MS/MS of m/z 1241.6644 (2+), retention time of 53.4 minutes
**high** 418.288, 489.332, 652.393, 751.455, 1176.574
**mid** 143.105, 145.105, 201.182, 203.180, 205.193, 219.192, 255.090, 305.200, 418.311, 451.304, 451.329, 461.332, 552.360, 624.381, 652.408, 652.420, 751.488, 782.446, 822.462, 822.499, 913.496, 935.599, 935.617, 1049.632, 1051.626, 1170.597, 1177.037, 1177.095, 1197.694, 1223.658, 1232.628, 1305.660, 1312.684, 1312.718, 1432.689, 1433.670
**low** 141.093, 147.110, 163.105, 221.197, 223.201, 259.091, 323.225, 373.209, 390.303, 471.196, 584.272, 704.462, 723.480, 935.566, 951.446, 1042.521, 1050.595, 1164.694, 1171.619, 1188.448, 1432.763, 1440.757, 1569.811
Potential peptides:
1. [iTRAQ8plex]-LAYVALDFDQEMETTK[iTRAQ8plex] (0.99)
Error: +8.9 ppm
Matched intensity: 44%
Backbone bonds with an ion: 13 of 15
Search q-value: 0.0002
Precursor neutral mass: 2481.314 Da
Stretches of unproven order: E13-T14, T15-K16
Explained peaks: {"652.39": "b3", "489.33": "b2", "418.29": "b1", "751.46": "b4", "822.50": "b5", "552.36": "y2", "1432.69": "y9", "913.50": "y5", "1170.60": "y7", "935.60": "b6", "1232.63": "precursor-H2O(2+)", "1197.69": "b8", "461.33": "a2", "1312.72": "b9", "782.45": "y4", "1042.52": "y6", "1050.60": "b7", "1569.81": "b11", "390.30": "a1", "1440.76": "b10"}

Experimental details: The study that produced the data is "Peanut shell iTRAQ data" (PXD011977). The sample under study is from Arachis hypogaea. Sample conditions: run type: fraction series; material: shell; extract: high-pH reversed-phase peptide fraction; itraq channels: mixed treatment conditions. The peptides come from proteins digested with trypsin. Mass spectrometer: TripleTOF 5600.